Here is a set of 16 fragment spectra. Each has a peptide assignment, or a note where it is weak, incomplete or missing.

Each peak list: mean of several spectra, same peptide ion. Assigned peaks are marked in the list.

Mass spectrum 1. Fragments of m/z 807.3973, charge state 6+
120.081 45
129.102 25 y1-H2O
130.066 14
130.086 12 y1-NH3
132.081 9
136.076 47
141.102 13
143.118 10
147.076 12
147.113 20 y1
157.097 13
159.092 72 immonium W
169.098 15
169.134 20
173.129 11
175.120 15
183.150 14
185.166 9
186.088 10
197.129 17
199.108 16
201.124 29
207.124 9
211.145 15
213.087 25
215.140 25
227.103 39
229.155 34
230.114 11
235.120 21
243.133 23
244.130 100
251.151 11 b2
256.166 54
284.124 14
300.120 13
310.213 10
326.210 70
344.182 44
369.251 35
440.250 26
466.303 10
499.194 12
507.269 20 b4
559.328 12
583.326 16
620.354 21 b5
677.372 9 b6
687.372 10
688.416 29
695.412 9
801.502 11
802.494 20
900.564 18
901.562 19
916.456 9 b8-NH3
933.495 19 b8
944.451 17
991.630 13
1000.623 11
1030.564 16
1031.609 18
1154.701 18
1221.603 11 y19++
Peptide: HLQQLGQQIQSPDLPAWEDNVGEWIEEMKEEWRHDVEVLK 60%

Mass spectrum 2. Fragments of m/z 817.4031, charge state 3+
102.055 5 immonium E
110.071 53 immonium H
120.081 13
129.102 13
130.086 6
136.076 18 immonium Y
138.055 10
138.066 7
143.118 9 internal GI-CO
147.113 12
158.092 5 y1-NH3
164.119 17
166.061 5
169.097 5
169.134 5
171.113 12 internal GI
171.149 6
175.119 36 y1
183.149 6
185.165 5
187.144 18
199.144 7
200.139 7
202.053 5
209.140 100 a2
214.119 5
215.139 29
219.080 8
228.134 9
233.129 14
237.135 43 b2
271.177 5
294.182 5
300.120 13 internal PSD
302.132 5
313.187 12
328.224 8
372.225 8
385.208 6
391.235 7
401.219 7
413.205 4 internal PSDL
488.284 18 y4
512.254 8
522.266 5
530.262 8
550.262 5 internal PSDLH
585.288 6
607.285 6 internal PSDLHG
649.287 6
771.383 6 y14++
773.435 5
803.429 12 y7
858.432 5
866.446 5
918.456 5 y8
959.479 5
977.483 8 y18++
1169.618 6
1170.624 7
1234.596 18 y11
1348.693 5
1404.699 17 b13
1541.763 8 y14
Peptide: HVPYPSDLHGISTQDSLDAIER 90%

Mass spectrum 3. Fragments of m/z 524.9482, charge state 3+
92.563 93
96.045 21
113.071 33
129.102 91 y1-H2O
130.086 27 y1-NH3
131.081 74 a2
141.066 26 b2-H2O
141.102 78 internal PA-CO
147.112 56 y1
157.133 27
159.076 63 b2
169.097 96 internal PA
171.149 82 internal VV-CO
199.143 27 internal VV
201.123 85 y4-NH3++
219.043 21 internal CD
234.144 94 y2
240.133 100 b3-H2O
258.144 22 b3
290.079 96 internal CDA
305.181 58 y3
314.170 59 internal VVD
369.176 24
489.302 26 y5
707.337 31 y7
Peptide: GTVVDIPALCDALASK 90%

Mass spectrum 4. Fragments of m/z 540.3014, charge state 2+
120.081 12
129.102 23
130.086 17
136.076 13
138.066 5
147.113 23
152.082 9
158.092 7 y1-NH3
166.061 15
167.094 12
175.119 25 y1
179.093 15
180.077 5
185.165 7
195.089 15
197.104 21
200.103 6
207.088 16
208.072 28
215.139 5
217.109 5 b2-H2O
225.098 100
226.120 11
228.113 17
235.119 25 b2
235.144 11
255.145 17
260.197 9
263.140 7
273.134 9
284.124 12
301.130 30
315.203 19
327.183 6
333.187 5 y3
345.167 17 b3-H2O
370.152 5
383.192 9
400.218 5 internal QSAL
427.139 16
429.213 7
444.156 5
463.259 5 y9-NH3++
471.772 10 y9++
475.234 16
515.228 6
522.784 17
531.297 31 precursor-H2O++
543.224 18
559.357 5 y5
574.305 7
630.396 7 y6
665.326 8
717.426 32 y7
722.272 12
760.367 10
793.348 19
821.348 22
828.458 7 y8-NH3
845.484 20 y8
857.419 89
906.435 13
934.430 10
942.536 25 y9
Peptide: HPQSALLSAR 99%

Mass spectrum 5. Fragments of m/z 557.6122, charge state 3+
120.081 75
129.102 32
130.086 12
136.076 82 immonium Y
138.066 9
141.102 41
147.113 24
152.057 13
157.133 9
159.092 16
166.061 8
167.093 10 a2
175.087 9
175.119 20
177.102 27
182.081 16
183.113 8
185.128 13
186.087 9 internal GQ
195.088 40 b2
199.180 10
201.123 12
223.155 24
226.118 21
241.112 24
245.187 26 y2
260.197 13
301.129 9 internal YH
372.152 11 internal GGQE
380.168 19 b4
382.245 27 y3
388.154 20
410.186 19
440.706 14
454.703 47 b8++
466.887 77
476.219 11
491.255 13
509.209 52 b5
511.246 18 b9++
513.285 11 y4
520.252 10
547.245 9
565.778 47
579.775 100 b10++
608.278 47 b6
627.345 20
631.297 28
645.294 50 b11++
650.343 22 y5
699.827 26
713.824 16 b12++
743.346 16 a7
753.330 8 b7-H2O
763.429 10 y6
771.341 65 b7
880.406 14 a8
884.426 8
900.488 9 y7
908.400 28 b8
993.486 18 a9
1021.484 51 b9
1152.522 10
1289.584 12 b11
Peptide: HGGQEVYHIHMHLL 99%

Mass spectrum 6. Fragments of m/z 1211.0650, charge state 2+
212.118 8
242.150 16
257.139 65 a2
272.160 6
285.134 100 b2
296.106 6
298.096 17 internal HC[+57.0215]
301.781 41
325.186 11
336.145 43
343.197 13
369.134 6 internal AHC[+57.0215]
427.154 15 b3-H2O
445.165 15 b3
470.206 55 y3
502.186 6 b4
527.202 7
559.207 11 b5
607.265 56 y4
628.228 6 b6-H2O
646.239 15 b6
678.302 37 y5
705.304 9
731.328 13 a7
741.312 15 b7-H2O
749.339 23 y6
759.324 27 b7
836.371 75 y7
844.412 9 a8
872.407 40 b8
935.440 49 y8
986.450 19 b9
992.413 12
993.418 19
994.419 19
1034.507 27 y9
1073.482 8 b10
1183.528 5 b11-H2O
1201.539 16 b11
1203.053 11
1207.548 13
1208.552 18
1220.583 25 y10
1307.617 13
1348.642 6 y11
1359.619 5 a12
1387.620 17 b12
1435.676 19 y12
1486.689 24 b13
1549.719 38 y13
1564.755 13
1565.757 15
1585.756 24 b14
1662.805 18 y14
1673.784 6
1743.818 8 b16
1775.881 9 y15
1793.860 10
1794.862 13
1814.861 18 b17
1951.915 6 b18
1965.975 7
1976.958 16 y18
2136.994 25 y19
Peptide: HFC[+57.0215]GGSLINSQWVVSAAHC[+57.0215]YK 99%

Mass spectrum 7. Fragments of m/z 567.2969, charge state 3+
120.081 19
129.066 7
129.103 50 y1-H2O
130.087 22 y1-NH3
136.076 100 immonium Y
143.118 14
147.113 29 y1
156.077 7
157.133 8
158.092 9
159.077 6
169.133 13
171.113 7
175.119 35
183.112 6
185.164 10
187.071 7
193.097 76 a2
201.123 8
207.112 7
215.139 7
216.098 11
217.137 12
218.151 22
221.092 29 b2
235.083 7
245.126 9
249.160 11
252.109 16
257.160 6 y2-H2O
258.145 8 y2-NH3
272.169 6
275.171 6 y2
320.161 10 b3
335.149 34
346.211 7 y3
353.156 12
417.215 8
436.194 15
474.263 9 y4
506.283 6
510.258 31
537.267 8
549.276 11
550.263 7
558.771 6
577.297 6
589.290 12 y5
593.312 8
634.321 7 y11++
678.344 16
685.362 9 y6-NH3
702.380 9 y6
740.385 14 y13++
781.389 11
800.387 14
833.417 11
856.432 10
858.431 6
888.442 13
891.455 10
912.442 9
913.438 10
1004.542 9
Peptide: GYVLTNNHVIN[+0.9840]QAQK 98%

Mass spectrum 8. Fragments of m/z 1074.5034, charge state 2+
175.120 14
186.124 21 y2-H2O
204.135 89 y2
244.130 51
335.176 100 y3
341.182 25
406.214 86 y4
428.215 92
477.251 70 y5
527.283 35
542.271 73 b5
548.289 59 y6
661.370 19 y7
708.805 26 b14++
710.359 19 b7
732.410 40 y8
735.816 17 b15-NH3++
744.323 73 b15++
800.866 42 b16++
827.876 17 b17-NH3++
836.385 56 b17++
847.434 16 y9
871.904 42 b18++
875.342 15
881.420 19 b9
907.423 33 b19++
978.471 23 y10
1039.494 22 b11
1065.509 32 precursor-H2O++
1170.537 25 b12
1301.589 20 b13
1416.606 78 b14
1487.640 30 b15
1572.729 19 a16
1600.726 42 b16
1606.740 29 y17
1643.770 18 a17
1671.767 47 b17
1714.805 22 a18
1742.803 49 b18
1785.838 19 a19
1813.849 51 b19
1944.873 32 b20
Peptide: GREAQPAGNSAMMDALAAAMGK 99%

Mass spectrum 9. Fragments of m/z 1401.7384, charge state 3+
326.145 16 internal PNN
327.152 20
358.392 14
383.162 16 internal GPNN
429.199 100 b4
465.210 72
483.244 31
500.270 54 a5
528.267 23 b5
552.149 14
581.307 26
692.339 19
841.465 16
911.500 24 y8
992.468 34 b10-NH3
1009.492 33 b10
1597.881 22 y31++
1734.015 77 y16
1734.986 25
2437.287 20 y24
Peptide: GIEEVGPNNVPYIVATITSN[+0.9840]SAGGQPVSLANLKAMYSIAKK 40%; alternatively GIEEVGPNNVPYIVATITSNSAGGQPVSLAN[+0.9840]LKAMYSIAKK 20%
The site of the modification is ambiguous.

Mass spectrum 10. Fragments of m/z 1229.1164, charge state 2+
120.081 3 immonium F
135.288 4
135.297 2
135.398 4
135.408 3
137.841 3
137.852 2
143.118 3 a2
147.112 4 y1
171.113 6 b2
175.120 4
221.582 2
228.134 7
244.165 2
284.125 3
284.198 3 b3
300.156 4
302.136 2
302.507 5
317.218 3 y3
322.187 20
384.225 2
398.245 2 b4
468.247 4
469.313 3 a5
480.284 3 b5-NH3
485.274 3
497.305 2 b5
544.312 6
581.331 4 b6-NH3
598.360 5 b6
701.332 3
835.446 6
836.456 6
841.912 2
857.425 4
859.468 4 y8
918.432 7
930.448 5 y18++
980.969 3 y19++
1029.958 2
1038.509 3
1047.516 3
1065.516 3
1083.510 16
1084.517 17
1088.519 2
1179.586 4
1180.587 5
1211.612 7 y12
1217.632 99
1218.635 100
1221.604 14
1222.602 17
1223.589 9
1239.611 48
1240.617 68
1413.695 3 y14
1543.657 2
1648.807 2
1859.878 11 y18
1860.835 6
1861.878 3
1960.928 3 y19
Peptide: GILNVTPDSFSDGGTHNSLIDAVK 90%

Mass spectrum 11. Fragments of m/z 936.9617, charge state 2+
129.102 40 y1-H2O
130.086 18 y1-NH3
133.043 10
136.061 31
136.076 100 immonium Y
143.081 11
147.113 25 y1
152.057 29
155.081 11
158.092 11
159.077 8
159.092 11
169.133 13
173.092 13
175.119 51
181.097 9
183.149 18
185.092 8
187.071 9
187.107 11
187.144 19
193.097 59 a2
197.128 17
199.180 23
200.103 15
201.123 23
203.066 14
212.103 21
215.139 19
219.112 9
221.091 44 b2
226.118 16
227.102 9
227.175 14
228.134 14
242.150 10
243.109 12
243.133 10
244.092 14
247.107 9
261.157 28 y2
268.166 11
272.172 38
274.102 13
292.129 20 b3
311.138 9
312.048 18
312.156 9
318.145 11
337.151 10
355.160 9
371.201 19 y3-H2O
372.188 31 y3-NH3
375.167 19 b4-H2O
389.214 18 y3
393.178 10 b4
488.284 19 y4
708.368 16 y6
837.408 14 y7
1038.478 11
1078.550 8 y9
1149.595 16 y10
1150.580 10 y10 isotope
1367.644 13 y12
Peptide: GYATLSMAQLEGYVQNK 99%

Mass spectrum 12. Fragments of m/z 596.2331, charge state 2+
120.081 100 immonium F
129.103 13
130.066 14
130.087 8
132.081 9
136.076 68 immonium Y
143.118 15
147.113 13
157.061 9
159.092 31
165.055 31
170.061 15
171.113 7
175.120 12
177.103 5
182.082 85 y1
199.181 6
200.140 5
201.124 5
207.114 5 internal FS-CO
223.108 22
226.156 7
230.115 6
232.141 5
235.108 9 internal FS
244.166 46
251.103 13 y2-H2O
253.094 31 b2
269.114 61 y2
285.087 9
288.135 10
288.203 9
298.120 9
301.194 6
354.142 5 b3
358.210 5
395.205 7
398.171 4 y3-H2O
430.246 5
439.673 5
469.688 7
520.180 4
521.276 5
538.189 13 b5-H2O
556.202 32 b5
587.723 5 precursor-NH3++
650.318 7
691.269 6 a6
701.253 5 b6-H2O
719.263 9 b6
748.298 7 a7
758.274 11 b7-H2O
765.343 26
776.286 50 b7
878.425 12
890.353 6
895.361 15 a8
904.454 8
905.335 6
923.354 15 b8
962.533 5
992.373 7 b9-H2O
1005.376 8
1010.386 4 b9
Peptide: HDTSDYGFSY 99%

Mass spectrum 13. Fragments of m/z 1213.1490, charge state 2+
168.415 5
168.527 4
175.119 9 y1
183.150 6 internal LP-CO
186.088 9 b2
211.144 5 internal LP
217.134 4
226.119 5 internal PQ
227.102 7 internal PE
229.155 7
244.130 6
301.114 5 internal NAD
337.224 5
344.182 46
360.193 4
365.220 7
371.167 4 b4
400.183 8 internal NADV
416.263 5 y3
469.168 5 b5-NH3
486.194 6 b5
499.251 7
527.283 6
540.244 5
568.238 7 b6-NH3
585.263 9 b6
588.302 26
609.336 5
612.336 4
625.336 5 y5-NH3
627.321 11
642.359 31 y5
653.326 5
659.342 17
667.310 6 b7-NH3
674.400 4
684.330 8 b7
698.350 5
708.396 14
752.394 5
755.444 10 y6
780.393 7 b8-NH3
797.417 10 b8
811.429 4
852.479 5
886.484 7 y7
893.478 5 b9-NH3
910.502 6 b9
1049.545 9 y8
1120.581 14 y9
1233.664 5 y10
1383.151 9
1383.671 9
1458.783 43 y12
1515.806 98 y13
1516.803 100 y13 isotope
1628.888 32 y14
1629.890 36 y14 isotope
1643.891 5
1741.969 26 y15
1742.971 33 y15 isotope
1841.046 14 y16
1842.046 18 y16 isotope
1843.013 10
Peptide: GQNADVVLLGPQIAYMLPEIQR 99%

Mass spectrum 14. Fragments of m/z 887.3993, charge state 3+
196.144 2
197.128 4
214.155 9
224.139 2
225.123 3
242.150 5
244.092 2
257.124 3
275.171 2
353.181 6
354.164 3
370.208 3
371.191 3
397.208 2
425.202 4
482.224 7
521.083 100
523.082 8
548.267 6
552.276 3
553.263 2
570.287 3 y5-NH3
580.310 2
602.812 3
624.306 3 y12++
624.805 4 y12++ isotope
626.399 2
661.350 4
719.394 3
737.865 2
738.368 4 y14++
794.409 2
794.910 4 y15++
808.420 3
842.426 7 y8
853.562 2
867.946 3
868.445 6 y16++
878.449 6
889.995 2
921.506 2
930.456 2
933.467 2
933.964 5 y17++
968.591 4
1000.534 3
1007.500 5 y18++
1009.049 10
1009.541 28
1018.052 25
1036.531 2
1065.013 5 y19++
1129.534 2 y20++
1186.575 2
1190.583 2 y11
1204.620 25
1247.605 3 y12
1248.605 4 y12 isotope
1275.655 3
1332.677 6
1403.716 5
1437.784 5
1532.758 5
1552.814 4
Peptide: GTEN[+0.9840]EDFMFLN[+0.9840]LGPNHPSAHGAFR 75%; alternatively GTEN[+0.9840]EDFMFLNLGPN[+0.9840]HPSAHGAFR 15%
The site of the modification is ambiguous.

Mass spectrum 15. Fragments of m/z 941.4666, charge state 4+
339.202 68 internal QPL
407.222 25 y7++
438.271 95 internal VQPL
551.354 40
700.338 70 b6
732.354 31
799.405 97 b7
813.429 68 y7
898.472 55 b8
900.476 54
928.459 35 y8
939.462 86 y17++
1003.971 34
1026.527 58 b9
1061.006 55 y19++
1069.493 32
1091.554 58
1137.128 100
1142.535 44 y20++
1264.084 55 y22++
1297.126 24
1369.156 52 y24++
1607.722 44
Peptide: GHYTQLVVQPLGWYNEPLTVVMHGDDAPQRGER 90%

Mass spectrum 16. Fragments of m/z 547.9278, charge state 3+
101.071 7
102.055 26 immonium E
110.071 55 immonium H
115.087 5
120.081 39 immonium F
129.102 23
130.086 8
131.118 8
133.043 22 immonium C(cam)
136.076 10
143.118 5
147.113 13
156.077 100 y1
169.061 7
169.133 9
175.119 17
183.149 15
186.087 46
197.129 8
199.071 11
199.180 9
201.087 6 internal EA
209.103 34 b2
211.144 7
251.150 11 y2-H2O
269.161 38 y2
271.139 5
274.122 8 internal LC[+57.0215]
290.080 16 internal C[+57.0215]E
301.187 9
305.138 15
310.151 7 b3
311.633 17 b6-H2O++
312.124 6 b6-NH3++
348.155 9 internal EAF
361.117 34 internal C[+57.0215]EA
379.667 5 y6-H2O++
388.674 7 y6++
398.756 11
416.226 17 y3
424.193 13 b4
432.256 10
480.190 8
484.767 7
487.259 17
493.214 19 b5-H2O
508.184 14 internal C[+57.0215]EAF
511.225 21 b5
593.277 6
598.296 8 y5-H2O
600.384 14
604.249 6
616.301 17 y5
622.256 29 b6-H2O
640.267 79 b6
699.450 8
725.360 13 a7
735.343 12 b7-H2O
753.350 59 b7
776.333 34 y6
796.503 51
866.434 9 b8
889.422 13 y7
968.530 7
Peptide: HATNSELLC[+57.0215]EAFLH 99%

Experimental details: Taxon: Escherichia coli. Fragmentation technique: HCD.